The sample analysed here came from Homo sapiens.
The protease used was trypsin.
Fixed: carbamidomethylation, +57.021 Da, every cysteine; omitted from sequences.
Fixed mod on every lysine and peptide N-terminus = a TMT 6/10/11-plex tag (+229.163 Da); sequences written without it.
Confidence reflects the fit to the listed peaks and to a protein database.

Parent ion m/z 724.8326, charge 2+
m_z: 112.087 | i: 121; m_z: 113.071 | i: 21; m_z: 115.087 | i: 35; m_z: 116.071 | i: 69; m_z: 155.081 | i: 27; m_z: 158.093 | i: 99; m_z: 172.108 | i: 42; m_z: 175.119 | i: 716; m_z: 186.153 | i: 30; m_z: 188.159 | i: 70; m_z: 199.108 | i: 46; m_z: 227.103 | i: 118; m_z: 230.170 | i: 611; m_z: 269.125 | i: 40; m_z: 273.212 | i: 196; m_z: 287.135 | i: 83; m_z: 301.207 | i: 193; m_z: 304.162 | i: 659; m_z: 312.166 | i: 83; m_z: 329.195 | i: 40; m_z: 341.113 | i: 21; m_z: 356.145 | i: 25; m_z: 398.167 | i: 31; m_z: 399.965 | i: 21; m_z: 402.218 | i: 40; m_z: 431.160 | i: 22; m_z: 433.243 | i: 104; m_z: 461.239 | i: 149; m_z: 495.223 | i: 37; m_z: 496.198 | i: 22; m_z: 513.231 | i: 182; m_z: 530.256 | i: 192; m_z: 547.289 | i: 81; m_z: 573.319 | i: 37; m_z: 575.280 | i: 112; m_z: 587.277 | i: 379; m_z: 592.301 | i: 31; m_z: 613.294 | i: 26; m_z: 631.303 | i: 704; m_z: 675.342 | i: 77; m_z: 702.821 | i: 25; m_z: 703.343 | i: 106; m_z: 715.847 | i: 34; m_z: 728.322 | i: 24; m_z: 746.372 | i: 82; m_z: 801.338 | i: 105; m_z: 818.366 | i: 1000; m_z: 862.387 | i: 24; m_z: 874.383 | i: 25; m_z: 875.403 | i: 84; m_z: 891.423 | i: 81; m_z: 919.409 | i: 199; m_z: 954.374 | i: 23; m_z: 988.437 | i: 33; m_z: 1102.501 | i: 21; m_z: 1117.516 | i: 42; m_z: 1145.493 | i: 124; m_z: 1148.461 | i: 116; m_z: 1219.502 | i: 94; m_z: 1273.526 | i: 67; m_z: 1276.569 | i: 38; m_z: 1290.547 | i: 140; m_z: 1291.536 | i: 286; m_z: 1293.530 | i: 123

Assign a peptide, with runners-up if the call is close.
  ACNQDTPEER | firm, 99%

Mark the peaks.
818.37 b5; 175.12 y1; 631.30 y5; 304.16 y2; 230.17 intact tag; 919.41 b6; 273.21 a1; 301.21 b1; 530.26 y4; 513.23 y4-NH3; 461.24 b2; 112.09 imm(R-NH3); 227.10 internal-PE; 1148.46 y9; 575.28 b3; 703.34 b4; 801.34 b5-NH3; 433.24 a2; 158.09 y1-NH3; 287.14 y2-NH3; 547.29 a3; 891.42 a6; 675.34 a4; 199.11 internal-TP; 988.44 y8; 613.29 y5-H2O; 874.38 y7; 356.15 internal-PEE; 728.32 y6-H2O

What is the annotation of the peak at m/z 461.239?
At m/z 461.239 the ion is b2, which denotes the first 2 residues (AC), charge 1+.

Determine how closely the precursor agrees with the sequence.
-4.0 ppm, based on a calculated m/z of 724.8355.

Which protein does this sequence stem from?
Insulin receptor (INSR, P06213), residues 824 to 833.